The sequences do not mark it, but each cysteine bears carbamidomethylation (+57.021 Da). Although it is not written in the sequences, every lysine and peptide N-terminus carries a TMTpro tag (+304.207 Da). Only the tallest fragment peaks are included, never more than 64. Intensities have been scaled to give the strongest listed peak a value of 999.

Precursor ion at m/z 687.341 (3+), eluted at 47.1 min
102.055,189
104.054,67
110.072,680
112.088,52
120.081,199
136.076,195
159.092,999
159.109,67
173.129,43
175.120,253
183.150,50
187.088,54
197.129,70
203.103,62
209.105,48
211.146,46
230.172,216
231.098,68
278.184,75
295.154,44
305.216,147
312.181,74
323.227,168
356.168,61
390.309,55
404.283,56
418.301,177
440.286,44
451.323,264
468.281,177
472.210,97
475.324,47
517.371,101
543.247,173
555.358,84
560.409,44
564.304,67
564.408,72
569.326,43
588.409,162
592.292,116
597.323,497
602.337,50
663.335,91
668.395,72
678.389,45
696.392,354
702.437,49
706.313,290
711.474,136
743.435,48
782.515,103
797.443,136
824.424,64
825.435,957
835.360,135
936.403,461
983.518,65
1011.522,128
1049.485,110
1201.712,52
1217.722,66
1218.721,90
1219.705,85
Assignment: YEVEWITEYACHR (good)
Theoretical neutral mass: 2058.9794 Da
Share of listed intensity explained: 67%
Backbone bonds with an ion: 12 of 12
Source protein: Cation-independent mannose-6-phosphate receptor (Igf2r, Q07113)
Position in protein: 303-315
Observed mass: 2059.001 Da
Residues whose order the peaks leave open: none
Fragment assignments: 175.120: y1; 312.181: y2; 472.210: y3; 543.247: y4; 706.313: y5; 835.360: y6; 936.403: y7; 1049.485: y8; 468.281: b1; 597.323: b2; 696.392: b3; 825.435: b4; 1011.522: b5; 295.154: y2-NH3; 678.389: b3-H2O; 440.286: a1; 569.326: a2; 668.395: a3; 797.443: a4; 983.518: a5; 203.103: TE-CO internal; 231.098: TE internal; 102.055: immonium E; 110.072: immonium H; 112.088: immonium R-NH3; 136.076: immonium Y; 159.092: immonium W; 305.216: whole tag

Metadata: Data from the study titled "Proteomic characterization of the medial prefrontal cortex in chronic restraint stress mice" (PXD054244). Species: Mus musculus. The digestion used trypsin. Spectra were acquired on Orbitrap Fusion Lumos.